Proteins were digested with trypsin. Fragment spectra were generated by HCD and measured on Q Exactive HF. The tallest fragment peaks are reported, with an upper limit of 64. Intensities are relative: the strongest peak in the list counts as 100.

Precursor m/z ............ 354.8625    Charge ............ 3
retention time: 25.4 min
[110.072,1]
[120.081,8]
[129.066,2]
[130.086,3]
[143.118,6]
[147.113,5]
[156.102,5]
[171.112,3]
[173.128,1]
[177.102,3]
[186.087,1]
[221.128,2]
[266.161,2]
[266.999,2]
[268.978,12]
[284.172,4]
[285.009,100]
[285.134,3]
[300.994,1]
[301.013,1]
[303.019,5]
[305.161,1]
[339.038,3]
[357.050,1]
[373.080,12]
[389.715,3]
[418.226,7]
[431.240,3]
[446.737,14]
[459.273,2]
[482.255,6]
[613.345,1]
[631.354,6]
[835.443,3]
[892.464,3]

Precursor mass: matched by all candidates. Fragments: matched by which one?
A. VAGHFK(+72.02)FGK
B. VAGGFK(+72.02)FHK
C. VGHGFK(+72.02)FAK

B - VAGGFK(+72.02)FHK. b and y ions with a match: 7 for A, 11 for B and 2 for C.

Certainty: very likely, 90%
Peak labels:
mz,ion
110.072,imm H
120.081,imm F
130.086,y1-NH3
143.118,a2
147.113,y1
171.112,b2
186.087,AGG internal
266.161,y2-H2O
284.172,y2
389.715,y5++
418.226,y6++
431.240,y3
446.737,y7++
482.255,y8++
613.345,y4-H2O
631.354,y4
835.443,y6
892.464,y7